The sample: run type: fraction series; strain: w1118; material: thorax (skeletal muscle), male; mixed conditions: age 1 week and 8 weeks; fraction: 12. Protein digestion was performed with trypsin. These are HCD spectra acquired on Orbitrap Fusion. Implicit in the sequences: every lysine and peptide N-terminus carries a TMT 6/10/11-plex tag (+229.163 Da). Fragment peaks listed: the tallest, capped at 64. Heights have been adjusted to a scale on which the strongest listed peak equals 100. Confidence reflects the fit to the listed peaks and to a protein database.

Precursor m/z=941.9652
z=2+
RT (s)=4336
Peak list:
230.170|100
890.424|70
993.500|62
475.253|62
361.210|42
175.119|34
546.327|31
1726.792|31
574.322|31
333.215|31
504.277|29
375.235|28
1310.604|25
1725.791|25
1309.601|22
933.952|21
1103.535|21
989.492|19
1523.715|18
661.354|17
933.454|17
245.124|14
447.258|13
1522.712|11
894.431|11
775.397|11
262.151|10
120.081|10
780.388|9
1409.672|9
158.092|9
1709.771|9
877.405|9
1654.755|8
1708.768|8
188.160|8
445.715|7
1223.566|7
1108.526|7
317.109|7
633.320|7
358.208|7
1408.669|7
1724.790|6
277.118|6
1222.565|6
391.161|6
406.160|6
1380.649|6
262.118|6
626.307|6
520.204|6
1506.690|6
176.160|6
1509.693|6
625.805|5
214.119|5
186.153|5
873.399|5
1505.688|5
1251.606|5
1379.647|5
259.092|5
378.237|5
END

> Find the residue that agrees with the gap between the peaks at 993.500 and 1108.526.
The gap is 115.026, which matches aspartate (D), residue mass 115.027.

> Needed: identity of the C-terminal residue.
Arginine [R].

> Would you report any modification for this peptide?
None.

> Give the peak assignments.
- 175.119: y1 +R
- 262.151: y2 +S
- 375.235: y3 +L
- 504.277: y4 +E
- 633.320: y5 +E
- 780.388: y6 +F
- 894.431: y7 +N
- 993.500: y8 +V
- 1108.526: y9 +D
- 1222.565: y10 +N
- 1309.601: y11 +S
- 1408.669: y12 +V
- 1522.712: y13 +N
- 361.210: b1 +M
- 475.253: b2 +N
- 574.322: b3 +V
- 661.354: b4 +S
- 775.397: b5 +N
- 890.424: b6 +D
- 989.492: b7 +V
- 1103.535: b8 +N
- 1379.647: b10 +FE
- 158.092: y1-NH3
- 245.124: y2-NH3
- 358.208: y3-NH3
- 877.405: y7-NH3
- 1505.688: y13-NH3
- 873.399: b6-NH3
- 333.215: a1
- 447.258: a2
- 546.327: a3
- 933.454: precursor-NH3^2+
- 214.119: int. NV
- 259.092: int. EE
- 262.118: int. NF
- 277.118: int. FE
- 317.109: int. SND
- 391.161: int. NFE
- 406.160: int. FEE
- 520.204: int. NFEE
- 120.081: immonium F
- 230.170: cleaved tag
- 933.952: precursor-NH3^2+ 13C
- 1223.566: y10 13C
- 1310.604: y11 13C
- 1380.649: b10 13C
- 1409.672: y12 13C
- 1506.690: y13-NH3 13C
- 1523.715: y13 13C

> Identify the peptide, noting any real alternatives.
MNVSNDVNFEELSR
P(correct): 0.99
Competing matches: none found

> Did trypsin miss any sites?
No, none.

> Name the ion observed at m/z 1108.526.
What appears at m/z 1108.526 is y9, namely the last 9 residues (DVNFEELSR), charge 1+.